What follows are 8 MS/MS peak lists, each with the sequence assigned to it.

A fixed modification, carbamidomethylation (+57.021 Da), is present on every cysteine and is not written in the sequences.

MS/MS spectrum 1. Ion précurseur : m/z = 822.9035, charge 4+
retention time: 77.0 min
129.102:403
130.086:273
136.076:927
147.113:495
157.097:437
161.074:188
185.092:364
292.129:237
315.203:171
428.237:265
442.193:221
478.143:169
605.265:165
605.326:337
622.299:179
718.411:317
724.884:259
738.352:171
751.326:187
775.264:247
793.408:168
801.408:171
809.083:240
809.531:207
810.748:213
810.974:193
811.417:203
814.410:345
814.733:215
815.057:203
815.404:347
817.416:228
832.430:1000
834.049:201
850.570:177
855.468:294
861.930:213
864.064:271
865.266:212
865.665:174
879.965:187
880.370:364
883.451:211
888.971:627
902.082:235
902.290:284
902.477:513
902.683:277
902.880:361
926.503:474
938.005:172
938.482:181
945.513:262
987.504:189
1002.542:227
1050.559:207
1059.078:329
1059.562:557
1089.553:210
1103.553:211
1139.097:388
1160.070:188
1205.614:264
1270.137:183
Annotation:
832.430: y15++
136.076: immonium Y
888.971: y16++
1059.562: y19++
147.113: y1
926.503: y8
157.097: a2
129.102: y1-H2O
880.370: b8
185.092: b2
605.326: y5
718.411: y6
855.468: y7
130.086: y1-NH3
428.237: y7++
945.513: y17++
724.884: y13++
292.129: int. YQ
1002.542: y18++
442.193: b5-H2O
1050.559: y19-H2O++
751.326: b7
879.965: y16-H2O++
Possible peptides:
1. SPTSSYQEYQNNLISQHSNAIAHLTQQTK (confidence 99%)

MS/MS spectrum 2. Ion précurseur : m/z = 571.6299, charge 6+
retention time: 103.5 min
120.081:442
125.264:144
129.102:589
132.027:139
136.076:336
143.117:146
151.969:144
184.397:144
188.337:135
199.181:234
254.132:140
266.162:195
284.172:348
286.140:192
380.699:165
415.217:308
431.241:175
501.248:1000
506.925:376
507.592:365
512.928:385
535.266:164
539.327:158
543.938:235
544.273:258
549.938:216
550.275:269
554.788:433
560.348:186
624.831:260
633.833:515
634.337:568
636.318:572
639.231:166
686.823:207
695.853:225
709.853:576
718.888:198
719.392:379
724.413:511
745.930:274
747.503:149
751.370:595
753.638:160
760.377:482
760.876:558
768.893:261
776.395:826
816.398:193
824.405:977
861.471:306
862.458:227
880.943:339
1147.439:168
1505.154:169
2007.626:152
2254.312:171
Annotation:
824.405: b13++
776.395: y14++
751.370: b12-H2O++
129.102: y1-H2O
709.853: b11++
636.318: b10++
634.337: y11++ M+1
760.876: b12++ M+1
633.833: y11++
724.413: y7
760.377: b12++
120.081: immonium F
554.788: b9++
284.172: y2
880.943: b14++
136.076: immonium Y
861.471: y8
550.275: b13+++ M+1
624.831: y11-H2O++
549.938: b13+++
718.888: y13++
266.162: y2-H2O
286.140: int. LDG
431.241: y8++
539.327: y5
Possible peptides:
1. KFPQRQAHDYFTQLLDGLEYLHGQGVVHK (confidence 90%)

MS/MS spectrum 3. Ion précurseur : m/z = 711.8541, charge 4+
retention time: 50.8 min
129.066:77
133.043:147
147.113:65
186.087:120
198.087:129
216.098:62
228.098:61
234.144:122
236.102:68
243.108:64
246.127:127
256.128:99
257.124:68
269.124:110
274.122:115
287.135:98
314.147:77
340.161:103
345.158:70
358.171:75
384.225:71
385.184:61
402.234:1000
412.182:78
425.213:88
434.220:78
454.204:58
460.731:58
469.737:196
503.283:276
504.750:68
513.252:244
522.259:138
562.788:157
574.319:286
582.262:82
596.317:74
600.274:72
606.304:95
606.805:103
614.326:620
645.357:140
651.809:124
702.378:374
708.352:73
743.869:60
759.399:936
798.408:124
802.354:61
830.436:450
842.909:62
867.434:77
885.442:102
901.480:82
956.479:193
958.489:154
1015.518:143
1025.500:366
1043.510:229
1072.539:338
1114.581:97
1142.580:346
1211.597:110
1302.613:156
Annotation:
402.234: y4
759.399: y9
614.326: b6
830.436: y10
702.378: y8
1025.500: b11-H2O
1142.580: b12
1072.539: y14
574.319: y6
503.283: y5
513.252: b11-H2O++
1043.510: b11
469.737: b10-H2O++
956.479: b10
562.788: b12-H2O++
1302.613: b13
958.489: y12
133.043: immonium C(cam)
1015.518: y13
645.357: y7
522.259: b11++
198.087: int. AGS-H2O
246.127: int. CI-CO
651.809: b13++
798.408: b8
234.144: y2
186.087: int. AGG
274.122: int. CI
885.442: b9
256.128: int. PAS
287.135: int. AGSA
1114.581: a12
901.480: y11
434.220: b9-H2O++
129.066: int. AG
867.434: b9-H2O
596.317: b6-H2O
708.352: b14++
384.225: y4-H2O
345.158: int. CIA
257.124: int. AAGG
147.113: y1
243.108: int. AGGG
216.098: int. AGS
842.909: b18-NH3++
743.869: b15++
Possible peptides:
1. RAPTSTPSSASVCIAGSAAGGGAAGGAATPASK (confidence 99%)

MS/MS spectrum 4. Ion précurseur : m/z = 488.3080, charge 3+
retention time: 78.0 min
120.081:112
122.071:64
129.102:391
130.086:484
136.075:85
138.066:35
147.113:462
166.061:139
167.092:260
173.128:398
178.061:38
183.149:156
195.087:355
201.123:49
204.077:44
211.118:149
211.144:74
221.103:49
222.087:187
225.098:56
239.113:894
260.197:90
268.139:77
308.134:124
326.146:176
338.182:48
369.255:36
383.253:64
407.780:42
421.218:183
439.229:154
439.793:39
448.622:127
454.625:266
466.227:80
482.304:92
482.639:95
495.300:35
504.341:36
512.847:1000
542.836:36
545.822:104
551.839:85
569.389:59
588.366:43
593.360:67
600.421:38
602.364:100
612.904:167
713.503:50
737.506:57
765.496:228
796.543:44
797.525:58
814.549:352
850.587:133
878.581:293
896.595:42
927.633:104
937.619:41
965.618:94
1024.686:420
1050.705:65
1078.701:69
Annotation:
512.847: y9++
239.113: b2
130.086: y1-NH3
147.113: y1
1024.686: y9
173.128: int. SI-CO
129.102: y1-H2O
814.549: y7
454.625: y12+++
421.218: b4-H2O
326.146: b3
612.904: y11++
183.149: int. IP-CO
439.229: b4
211.118: a2
308.134: b3-H2O
927.633: y8
545.822: b10++
602.364: b11++
482.639: parent-H2O+++ M+1
482.304: parent-H2O+++
260.197: y2
211.144: int. IP
593.360: b11-H2O++
569.389: y10++
797.525: y7-NH3
225.098: int. HS
713.503: y6
221.103: b2-H2O
201.123: int. SI
338.182: int. HSI
796.543: y7-H2O
407.780: y7++
600.421: y5
Possible peptides:
1. THSIPITLRALIK (confidence 99%)

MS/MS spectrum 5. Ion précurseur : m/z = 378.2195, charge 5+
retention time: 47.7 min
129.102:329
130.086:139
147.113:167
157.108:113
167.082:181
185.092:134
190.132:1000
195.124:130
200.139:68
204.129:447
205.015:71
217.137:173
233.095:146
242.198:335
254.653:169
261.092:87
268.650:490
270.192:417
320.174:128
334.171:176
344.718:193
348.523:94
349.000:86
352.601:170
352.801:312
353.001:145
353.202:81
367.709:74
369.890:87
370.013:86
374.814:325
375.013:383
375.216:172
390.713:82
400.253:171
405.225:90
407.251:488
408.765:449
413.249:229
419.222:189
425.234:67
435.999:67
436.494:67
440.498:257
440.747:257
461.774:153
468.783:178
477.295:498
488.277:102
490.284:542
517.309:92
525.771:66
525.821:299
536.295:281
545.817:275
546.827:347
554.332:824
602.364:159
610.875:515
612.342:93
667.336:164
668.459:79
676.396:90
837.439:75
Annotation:
554.332: y9++
610.875: y10++
477.295: y7++
268.650: b4++
407.251: b3
408.765: y6++
204.129: b3++
270.192: b2
375.013: parent-NH3^5 M+1
242.198: a2
129.102: y1-H2O
374.814: parent-NH3^5
525.821: y8++
536.295: b4
545.817: y9-NH3++
419.222: b7++
468.783: y7-NH3++
334.171: b5++
375.216: parent-NH3^5 M+2
400.253: y6-NH3++
147.113: y1
667.336: b5
602.364: y10-NH3++
233.095: int. EM-CO
130.086: y1-NH3
195.124: b3-H2O++
517.309: y8-NH3++
405.225: int. LGPH
676.396: y11++
261.092: int. EM
369.890: y9+++
390.713: b6++
668.459: y5-NH3
837.439: b7
200.139: y3-NH3++
Possible peptides:
1. RLHEMLGPHMLRRLK (confidence 99%)

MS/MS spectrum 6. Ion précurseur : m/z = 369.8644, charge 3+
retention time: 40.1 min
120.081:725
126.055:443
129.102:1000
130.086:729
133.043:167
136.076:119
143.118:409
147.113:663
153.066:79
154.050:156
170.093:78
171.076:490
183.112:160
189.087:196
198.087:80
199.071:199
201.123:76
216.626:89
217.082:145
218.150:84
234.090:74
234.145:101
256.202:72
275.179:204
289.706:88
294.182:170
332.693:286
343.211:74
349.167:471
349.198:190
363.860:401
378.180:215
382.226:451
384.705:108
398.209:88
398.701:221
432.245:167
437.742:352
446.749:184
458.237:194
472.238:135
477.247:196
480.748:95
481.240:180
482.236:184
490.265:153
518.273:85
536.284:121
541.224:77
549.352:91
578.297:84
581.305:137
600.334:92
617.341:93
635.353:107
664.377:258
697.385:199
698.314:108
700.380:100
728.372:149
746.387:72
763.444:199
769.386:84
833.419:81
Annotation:
129.102: y1-H2O
130.086: y1-NH3
120.081: immonium F
147.113: y1
349.167: b6-H2O++
382.226: y6++
363.860: parent-H2O+++
437.742: y7-H2O++
332.693: y5++
664.377: y5
398.701: b7-H2O++
275.179: y4++
199.071: b2-NH3
763.444: y6
189.087: int. SE-CO
446.749: y7++
481.240: b8++
294.182: y2
490.265: y8++
217.082: int. SE
472.238: b8-H2O++
698.314: b6-NH3
549.352: y4
518.273: int. DRVF
198.087: b2-H2O
541.224: b5-H2O
Possible peptides:
1. QSEVDRVFK (confidence 99%)

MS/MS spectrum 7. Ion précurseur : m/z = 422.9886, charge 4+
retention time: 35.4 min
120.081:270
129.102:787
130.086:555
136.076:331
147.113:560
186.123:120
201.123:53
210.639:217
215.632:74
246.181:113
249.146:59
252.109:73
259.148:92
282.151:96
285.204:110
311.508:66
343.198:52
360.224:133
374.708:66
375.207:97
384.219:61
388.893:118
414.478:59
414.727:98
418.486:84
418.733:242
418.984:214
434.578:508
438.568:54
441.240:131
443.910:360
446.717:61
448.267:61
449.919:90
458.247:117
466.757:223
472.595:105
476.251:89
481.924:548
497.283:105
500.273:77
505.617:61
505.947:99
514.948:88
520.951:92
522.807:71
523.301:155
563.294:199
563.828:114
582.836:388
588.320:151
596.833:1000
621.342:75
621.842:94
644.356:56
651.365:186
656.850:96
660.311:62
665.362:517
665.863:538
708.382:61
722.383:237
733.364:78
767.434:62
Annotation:
596.833: b9++
129.102: y1-H2O
147.113: y1
130.086: y1-NH3
481.924: b11+++
665.863: b10++ M+1
665.362: b10++
443.910: b10+++
136.076: immonium Y
120.081: immonium F
418.733: parent-NH3++++
722.383: b11++
466.757: b7++
418.984: parent-NH3++++ M+1
563.294: b4
523.301: b8++
588.320: b9-NH3++
360.224: y3
458.247: b7-NH3++
563.828: y9++
246.181: y2
285.204: b2
497.283: y4
282.151: b4++
656.850: b10-NH3++
621.842: y10++ M+1
514.948: b12+++
418.486: parent-H2O++++
621.342: y10++
215.632: b3-H2O++
252.109: int. HN
311.508: b7+++
660.311: b5-NH3
448.267: b3
249.146: y4++
644.356: y5
343.198: y3-NH3
Possible peptides:
1. RKYDNVRIFHNVK (confidence 99%)

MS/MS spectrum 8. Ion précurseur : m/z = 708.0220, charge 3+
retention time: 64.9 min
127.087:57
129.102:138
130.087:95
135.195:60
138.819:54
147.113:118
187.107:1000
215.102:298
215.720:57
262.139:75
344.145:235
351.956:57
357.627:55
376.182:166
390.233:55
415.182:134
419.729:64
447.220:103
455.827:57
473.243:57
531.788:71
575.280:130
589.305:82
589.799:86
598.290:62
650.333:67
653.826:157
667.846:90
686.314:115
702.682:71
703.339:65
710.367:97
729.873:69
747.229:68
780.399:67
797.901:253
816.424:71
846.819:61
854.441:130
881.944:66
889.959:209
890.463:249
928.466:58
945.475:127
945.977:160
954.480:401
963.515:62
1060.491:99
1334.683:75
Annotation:
187.107: a2
954.480: y16++
215.102: b2
797.901: y13++
890.463: y15++ M+1
344.145: b3
889.959: y15++
376.182: y3
945.977: y16-NH3++
653.826: b11++
129.102: y1-H2O
415.182: b4
575.280: y5
854.441: y14++
945.475: y8
147.113: y1
686.314: y6-NH3
447.220: y4
1060.491: y9
710.367: b12++
130.087: y1-NH3
589.305: b10++
262.139: y2
531.788: b9++
816.424: y7
703.339: y6
473.243: y8++
Possible peptides:
1. DVEALHRQIDELQQANDK (confidence 99%)

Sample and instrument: The sample under study is from Trichoplusia ni. Sample conditions: strain: High Five cells; material: purified recombinant human UBR4/KCMF1/CALM1 complex with copurified insect proteins; extract: HisTrap affinity and size-exclusion purification. Proteins were cut into peptides with trypsin. Run on Orbitrap Exploris 480, fragmented with HCD.